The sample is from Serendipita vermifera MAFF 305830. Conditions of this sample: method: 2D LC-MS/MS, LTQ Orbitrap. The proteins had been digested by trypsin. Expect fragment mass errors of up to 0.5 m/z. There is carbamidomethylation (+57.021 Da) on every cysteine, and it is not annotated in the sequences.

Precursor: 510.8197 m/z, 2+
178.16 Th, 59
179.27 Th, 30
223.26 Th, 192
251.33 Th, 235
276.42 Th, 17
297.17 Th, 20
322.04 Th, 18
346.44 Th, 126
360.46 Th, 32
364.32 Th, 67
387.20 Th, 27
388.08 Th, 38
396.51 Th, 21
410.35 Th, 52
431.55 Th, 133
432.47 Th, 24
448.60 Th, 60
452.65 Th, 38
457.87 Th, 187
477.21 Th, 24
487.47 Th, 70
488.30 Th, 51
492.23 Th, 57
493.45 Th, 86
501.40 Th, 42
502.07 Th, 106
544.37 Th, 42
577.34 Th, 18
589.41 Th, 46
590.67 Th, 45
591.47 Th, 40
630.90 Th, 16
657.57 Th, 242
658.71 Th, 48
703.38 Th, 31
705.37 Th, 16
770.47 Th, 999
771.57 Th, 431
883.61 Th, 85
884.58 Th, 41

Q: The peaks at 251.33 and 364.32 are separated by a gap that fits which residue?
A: The residue mass of leucine or isoleucine (L/I) is 113.08, which matches the gap of 112.99.

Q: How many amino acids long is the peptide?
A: A total of 9 residues.

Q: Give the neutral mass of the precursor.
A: 1019.625 Da, the result of (m/z minus 1.00728) times 2.

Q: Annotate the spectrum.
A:
* 223.26 = a2
* 251.33 = b2
* 346.44 = b3-H2O
* 360.46 = y3
* 364.32 = b3
* 431.55 = y4
* 432.47 = y4 isotope
* 502.07 = prec-H2O^2
* 544.37 = y5
* 590.67 = b5
* 657.57 = y6
* 658.71 = y6 isotope
* 770.47 = y7
* 771.57 = y7 isotope
* 883.61 = y8
* 884.58 = y8 isotope

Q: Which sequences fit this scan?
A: HIILLAQGR - secure

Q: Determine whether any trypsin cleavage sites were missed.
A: No site was missed.

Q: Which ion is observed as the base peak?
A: The annotation at m/z 770.47 is y7, which stands for the last 7 residues (ILLAQGR), charge 1+.

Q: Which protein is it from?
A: Adenosylhomocysteinase (M408DRAFT_325708, A0A0C3BS94), residues 309 to 317.

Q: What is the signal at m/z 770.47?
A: The peak at m/z 770.47 is assigned to y7, which represents the last 7 residues (ILLAQGR), charge 1+.